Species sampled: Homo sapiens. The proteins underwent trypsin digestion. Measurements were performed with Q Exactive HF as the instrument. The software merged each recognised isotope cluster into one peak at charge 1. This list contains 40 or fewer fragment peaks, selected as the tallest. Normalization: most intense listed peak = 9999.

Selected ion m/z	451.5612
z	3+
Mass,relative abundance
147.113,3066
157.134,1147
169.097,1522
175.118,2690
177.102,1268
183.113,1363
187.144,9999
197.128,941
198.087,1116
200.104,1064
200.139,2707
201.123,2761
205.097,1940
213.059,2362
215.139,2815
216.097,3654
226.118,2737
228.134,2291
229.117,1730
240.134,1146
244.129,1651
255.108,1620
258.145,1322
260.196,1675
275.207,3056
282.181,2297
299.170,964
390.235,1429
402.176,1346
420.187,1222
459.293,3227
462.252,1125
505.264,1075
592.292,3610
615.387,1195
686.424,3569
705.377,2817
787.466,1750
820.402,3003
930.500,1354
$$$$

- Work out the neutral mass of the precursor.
  It is 1351.662 Da, since (m/z − 1.00728) × 3 gives that value.

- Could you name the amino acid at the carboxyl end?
  K = lysine.

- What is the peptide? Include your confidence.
  * FGTNIDLSDDKK, confident

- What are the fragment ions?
  147.113 y1, 177.102 a2, 205.097 b2, 244.129 y4-H2O 2+, 275.207 y2, 390.235 y3, 402.176 b4-H2O, 420.187 b4, 505.264 y4, 592.292 y5, 705.377 y6, 820.402 y7